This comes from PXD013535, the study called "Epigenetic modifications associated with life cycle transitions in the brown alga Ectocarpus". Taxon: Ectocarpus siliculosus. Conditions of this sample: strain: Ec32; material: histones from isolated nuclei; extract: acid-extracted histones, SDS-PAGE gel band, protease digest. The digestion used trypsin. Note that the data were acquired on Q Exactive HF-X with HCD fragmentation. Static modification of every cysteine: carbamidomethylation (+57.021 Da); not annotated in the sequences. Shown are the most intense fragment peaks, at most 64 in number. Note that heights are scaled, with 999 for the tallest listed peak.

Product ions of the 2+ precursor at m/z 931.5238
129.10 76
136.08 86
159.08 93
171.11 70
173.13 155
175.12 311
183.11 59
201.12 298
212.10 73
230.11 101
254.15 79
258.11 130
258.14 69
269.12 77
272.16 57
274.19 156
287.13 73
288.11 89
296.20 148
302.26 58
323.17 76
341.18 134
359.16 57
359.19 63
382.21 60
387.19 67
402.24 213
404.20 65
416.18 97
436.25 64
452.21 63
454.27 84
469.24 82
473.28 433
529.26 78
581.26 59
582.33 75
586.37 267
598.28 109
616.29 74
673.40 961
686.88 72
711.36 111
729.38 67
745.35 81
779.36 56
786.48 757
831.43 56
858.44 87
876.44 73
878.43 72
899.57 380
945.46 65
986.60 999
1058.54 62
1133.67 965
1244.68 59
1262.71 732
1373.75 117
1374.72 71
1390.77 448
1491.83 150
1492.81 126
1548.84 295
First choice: LSLGTQEFSLLSLAQVR
Conf.: 99%
Explained intensity: 83%
Bonds covered: 15 of 16
Taxon: Ectocarpus siliculosus
Identified fragments:
- 159.08: internal GT
- 171.11: internal LG
- 173.13: a2
- 175.12: y1
- 183.11: b2-H2O
- 201.12: b2
- 212.10: internal TQ-H2O
- 230.11: internal TQ
- 254.15: internal LGT-H2O
- 258.11: internal QE
- 258.14: internal SLG
- 269.12: internal GTQ-H2O
- 272.16: internal LGT
- 274.19: y2
- 287.13: internal GTQ
- 296.20: b3-H2O
- 359.16: internal TQE
- 359.19: internal SLGT
- 402.24: y3
- 416.18: internal GTQE
- 454.27: b5-H2O
- 473.28: y4
- 586.37: y5
- 673.40: y6
- 686.88: y12-H2O++
- 711.36: b7-H2O
- 729.38: b7
- 786.48: y7
- 858.44: b8-H2O
- 899.57: y8
- 945.46: b9-H2O
- 986.60: y9
- 1133.67: y10
- 1262.71: y11
- 1373.75: y12-NH3
- 1390.77: y12
- 1491.83: y13
- 1548.84: y14